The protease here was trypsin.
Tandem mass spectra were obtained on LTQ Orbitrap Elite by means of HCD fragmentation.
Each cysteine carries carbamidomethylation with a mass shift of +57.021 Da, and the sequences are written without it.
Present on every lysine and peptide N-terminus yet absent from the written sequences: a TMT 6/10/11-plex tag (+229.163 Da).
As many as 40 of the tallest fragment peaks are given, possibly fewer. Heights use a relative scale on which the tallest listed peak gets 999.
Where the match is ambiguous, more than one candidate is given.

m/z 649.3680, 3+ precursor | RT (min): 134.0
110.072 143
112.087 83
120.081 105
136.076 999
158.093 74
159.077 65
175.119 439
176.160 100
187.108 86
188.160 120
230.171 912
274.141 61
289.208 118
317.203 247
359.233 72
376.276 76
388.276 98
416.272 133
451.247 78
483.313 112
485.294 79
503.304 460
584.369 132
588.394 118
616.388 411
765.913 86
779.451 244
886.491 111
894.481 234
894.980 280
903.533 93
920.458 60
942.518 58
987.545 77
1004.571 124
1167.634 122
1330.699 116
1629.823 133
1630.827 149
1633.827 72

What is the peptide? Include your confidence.
SVSLYYTGEKGQR
Posterior probability: 0.90

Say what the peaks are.
Imm-R-17 = 112.087 | Imm-Y = 136.076 | y1-17 = 158.093 | int TG = 159.077 | y1 = 175.119 | int VS = 187.108 | intact tag = 230.171 | a1 = 289.208 | b1 = 317.203 | y4^2 = 359.233 | a2 = 388.276 | b2 = 416.272 | b3-18 = 485.294 | b3 = 503.304 | a4 = 588.394 | b4 = 616.388 | y11^2 = 765.913 | b5 = 779.451 | b12^2 = 886.491 | b6 = 942.518 | y7-17 = 987.545 | y7 = 1004.571 | y8 = 1167.634 | y9 = 1330.699